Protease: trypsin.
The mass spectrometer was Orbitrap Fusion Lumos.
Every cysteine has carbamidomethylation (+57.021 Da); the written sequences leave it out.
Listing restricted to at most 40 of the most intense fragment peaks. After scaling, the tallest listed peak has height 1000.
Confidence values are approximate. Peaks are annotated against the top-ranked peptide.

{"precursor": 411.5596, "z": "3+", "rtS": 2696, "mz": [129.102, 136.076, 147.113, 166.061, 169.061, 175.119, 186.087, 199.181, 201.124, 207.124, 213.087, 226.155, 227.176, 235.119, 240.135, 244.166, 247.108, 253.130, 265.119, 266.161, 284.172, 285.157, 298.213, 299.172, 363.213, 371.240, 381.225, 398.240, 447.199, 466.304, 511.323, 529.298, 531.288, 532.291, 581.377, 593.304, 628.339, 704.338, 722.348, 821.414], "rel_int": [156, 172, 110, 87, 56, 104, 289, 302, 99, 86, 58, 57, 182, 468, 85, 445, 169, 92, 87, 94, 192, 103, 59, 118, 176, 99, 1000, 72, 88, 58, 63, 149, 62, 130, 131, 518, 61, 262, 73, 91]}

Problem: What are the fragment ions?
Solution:
129.102 y1-H2O
147.113 y1
186.087 int(AN)
199.181 a2
207.124 int(PH-CO)
213.087 int(PD)
227.176 b2
235.119 int(PH)
266.161 y2-H2O
284.172 y2
285.157 int(ANV)
298.213 b3
299.172 int(LAN)
363.213 y3-H2O
381.225 y3
398.240 int(LANV)
447.199 int(PDPH)
511.323 b5
593.304 y5
704.338 y6-H2O
722.348 y6
821.414 y7

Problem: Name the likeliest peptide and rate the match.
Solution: LLANVEPDPHK
How sure: 0.99

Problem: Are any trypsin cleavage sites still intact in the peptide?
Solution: There are none.

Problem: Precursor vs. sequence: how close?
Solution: m/z calculated: 411.5593. Resulting error: +0.7 ppm.